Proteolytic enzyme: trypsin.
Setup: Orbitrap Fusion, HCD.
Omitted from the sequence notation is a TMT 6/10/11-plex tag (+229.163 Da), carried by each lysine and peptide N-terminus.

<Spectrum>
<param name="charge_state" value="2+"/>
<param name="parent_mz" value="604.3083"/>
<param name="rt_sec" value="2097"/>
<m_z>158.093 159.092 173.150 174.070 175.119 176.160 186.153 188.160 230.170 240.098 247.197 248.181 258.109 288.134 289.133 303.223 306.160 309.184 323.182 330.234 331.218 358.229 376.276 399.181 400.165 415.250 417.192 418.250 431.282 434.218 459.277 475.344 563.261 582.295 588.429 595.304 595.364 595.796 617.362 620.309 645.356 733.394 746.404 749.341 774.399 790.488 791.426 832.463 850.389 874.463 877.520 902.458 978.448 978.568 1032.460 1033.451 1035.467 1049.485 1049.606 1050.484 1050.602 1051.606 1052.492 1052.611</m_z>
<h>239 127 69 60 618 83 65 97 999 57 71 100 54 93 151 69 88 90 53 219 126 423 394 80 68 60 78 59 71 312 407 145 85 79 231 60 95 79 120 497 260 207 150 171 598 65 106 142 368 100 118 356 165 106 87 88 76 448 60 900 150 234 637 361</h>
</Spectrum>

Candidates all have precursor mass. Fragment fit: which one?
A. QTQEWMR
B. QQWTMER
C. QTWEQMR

C
b and y ion matches: 7 for A, 3 for B and 11 for C.

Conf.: 0.99
Peak identities:
158.093 → y1-NH3
159.092 → imm W
175.119 → y1
230.170 → intact tag
289.133 → y2-NH3
306.160 → y2
330.234 → a1
358.229 → b1
417.192 → y3-NH3
431.282 → a2
434.218 → y3
459.277 → b2
563.261 → y4
595.304 → precursor-H2O++
595.796 → precursor-NH3++
617.362 → a3
645.356 → b3
746.404 → a4
749.341 → y5
774.399 → b4
850.389 → y6
874.463 → a5
902.458 → b5